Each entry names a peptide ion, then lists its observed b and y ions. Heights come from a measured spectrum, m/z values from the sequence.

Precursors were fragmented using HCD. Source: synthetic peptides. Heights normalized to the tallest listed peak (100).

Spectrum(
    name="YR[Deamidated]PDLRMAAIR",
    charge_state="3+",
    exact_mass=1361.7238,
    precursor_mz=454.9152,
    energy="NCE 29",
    masses=[175.119, 321.156, 415.755, 473.269, 521.795, 561.318, 600.338],
    heights=[3, 5, 72, 5, 100, 2, 1],
    ion=["y1", "b2", "y7++", "y8++", "y9++", "y5", "y10++"]
)

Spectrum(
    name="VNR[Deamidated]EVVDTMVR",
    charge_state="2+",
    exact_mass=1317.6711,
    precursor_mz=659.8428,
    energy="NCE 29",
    masses=[175.119, 214.119, 274.187, 371.204, 405.228, 410.223, 500.246, 506.276, 553.287, 599.315, 610.309, 621.302, 720.371, 819.439, 948.482, 1105.567],
    heights=[7, 33, 4, 10, 5, 2, 9, 29, 9, 3, 6, 56, 100, 82, 88, 11],
    ion=["y1", "b2", "y2", "b3", "y3", "y7++", "b4", "y4", "y9++", "b5", "y10++", "y5", "y6", "y7", "y8", "y9"]
)

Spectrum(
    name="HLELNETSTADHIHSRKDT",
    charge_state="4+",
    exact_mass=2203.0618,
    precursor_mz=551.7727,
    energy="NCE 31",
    masses=[120.066, 251.150, 304.164, 363.187, 368.685, 372.193, 380.193, 419.209, 427.550, 456.560, 490.243, 493.277, 497.265, 513.249, 533.257, 554.778, 590.297, 606.321, 607.320, 640.821, 657.333, 684.337, 734.861, 736.362, 743.379, 799.382, 856.464, 993.522],
    heights=[2, 40, 3, 23, 9, 3, 35, 5, 2, 7, 6, 41, 9, 2, 2, 12, 35, 9, 50, 46, 8, 100, 35, 37, 22, 6, 3, 3],
    ion=["y1", "b2", "b5++", "y3", "b6++", "y6++", "b3", "b7++", "y11+++", "y12+++", "y13+++", "b4", "y8++", "b9++", "y14+++", "y9++", "y10++", "y5", "b5", "y11++", "b17+++", "y12++", "y13++", "b6", "y6", "y14++", "y7", "y8"]
)

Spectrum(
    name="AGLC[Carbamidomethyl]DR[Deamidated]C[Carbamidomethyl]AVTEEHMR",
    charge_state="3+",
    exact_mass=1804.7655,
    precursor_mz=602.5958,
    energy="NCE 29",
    masses=[129.066, 175.119, 222.113, 242.150, 306.159, 337.650, 351.155, 401.679, 402.181, 443.218, 451.213, 486.732, 517.208, 566.747, 572.261, 645.290, 674.293, 701.304, 702.803, 782.819, 802.351, 834.323, 839.361, 867.871, 901.420, 905.360, 972.457, 1132.487],
    heights=[4, 6, 4, 11, 9, 1, 2, 24, 9, 17, 8, 6, 5, 30, 21, 7, 3, 29, 14, 36, 100, 4, 2, 4, 25, 5, 17, 19],
    ion=["b2", "y1", "y3++", "b3", "y2", "b6++", "y5++", "y6++", "b4", "y3", "y7++", "y8++", "b5", "y9++", "y4", "y10++", "b6", "y5", "y11++", "y12++", "y6", "b7", "y13++", "y14++", "y7", "b8", "y8", "y9"]
)

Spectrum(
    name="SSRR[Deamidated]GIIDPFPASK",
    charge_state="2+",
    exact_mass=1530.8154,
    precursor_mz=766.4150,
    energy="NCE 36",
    masses=[147.113, 234.145, 305.182, 402.235, 443.741, 488.258, 492.267, 549.303, 646.356, 658.363, 761.383, 771.447, 874.467, 886.474, 983.527, 1044.572, 1130.595, 1298.685],
    heights=[8, 34, 7, 98, 4, 4, 3, 5, 36, 4, 2, 9, 1, 100, 3, 1, 27, 2],
    ion=["y1", "y2", "y3", "y4", "b8++", "b4", "b9++", "y5", "y6", "b6", "y7", "b7", "y8", "b8", "b9", "y10", "b10", "b12"]
)

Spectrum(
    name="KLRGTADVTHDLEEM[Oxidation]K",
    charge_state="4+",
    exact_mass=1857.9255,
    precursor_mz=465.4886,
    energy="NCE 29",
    masses=[147.113, 294.148, 360.537, 371.714, 398.879, 421.248, 423.191, 436.574, 459.205, 471.772, 479.588, 509.729, 522.602, 539.923, 552.233, 559.263, 577.617, 597.815, 616.777, 654.357, 665.317, 718.878, 780.344, 783.400],
    heights=[28, 26, 7, 7, 47, 17, 9, 8, 26, 7, 6, 16, 6, 8, 23, 17, 100, 20, 7, 8, 30, 17, 42, 6],
    ion=["y1", "y2", "b10+++", "b7++", "b11+++", "b8++", "y3", "b12+++", "y7++", "b9++", "b13+++", "y8++", "b14+++", "y14+++", "y4", "y9++", "y15+++", "b11++", "y10++", "b12++", "y5", "b13++", "y6", "b14++"]
)

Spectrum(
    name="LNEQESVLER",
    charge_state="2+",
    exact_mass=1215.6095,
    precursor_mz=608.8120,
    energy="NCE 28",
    masses=[175.119, 228.134, 304.162, 357.177, 417.246, 430.727, 516.314, 552.270, 603.346, 732.389, 860.447, 989.490, 1103.533],
    heights=[18, 62, 20, 29, 41, 4, 18, 10, 69, 80, 73, 100, 27],
    ion=["y1", "b2", "y2", "b3", "y3", "y7++", "y4", "y9++", "y5", "y6", "y7", "y8", "y9"]
)

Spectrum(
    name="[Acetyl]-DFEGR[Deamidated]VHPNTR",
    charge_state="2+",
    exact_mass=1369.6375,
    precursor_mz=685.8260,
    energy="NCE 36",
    masses=[175.119, 305.113, 312.664, 390.210, 434.156, 487.262, 491.177, 624.321, 723.390, 937.496],
    heights=[19, 24, 4, 3, 17, 100, 11, 59, 47, 8],
    ion=["y1", "b2", "y5++", "y3", "b3", "y4", "b4", "y5", "y6", "y8"]
)

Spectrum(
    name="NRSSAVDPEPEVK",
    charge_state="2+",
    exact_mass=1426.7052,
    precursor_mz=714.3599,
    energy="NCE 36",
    masses=[147.113, 246.181, 271.151, 365.678, 375.224, 414.204, 472.277, 478.725, 516.253, 601.319, 615.321, 698.372, 730.348, 813.399, 827.401, 956.443, 1182.539, 1281.607],
    heights=[11, 22, 3, 1, 2, 3, 42, 1, 3, 1, 7, 21, 100, 1, 2, 33, 10, 2],
    ion=["y1", "y2", "b2", "b7++", "y3", "b8++", "y4", "b9++", "b5", "y5", "b6", "y6", "b7", "y7", "b8", "b9", "b11", "b12"]
)

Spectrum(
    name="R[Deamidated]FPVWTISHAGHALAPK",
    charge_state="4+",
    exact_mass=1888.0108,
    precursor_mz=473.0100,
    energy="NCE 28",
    masses=[147.113, 244.166, 305.161, 315.203, 347.206, 367.877, 382.724, 401.560, 402.214, 428.287, 451.254, 463.586, 494.770, 496.609, 499.324, 501.282, 528.960, 551.312, 577.982, 601.836, 687.361, 693.404, 694.875, 744.410, 764.441, 788.409, 792.936, 901.500, 988.525, 1101.616],
    heights=[7, 44, 12, 16, 3, 1, 8, 4, 4, 7, 20, 11, 37, 6, 7, 6, 81, 25, 1, 43, 4, 14, 100, 19, 16, 2, 3, 4, 7, 2],
    ion=["y1", "y2", "b2", "y3", "y7++", "y11+++", "y8++", "y12+++", "b3", "y4", "y9++", "y13+++", "y10++", "y14+++", "y5", "b4", "y15+++", "y11++", "y16+++", "y12++", "b5", "y7", "y13++", "y14++", "y8", "b6", "y15++", "y9", "b8", "y11"]
)

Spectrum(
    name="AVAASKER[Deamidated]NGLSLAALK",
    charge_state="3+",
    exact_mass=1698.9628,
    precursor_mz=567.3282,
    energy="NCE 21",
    masses=[171.113, 242.150, 313.187, 493.257, 549.799, 602.387, 650.883, 694.399, 729.917, 765.436, 772.493, 886.536],
    heights=[28, 7, 2, 1, 1, 5, 2, 12, 18, 100, 2, 1],
    ion=["b2", "b3", "b4", "b10++", "b11++", "y6", "y12++", "y13++", "y14++", "y15++", "y8", "y9"]
)